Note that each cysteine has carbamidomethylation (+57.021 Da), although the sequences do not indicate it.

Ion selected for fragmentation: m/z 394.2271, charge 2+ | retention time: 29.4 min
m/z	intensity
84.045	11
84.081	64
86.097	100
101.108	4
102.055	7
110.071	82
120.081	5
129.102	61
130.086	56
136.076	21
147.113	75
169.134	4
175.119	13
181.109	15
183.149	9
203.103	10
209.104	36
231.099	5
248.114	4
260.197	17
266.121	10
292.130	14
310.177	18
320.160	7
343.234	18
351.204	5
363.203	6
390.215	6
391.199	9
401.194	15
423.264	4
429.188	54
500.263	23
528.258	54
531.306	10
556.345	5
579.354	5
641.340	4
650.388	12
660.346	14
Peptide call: HAGYVIK
Est. probability: 99%
Mods: none
Chemical formula: C37H58N10O9
Calculated monoisotopic mass: 786.4388 Da
Backbone bonds with an ion: 5 of 6
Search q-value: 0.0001
Protein: Probable glutamine--tRNA ligase (A0A8R2R210)
Residues: 647-653
Observed mass: 786.440 Da
Peak annotations: [(86.10, "Imm-L/I"), (110.07, "Imm-H"), (147.11, "y1"), (84.08, "Imm-K-17"), (129.10, "y1-18"), (130.09, "y1-17"), (429.19, "b4"), (528.26, "b5"), (209.10, "b2"), (500.26, "a5"), (136.08, "Imm-Y"), (260.20, "y2"), (181.11, "a2"), (401.19, "a4"), (292.13, "internal-AGY"), (650.39, "y6"), (391.20, "internal-AGYV"), (320.16, "internal-GYV"), (579.35, "y5"), (248.11, "b3-18"), (641.34, "b6"), (101.11, "Imm-K")]

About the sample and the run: The specimen is from Bombyx mori. Experimental condition: material: whole animal; time: egg, freshly laid (white); stage: egg. Proteins were subjected to digestion with trypsin. Tandem mass spectra were obtained on Orbitrap Exploris 480 by means of HCD fragmentation.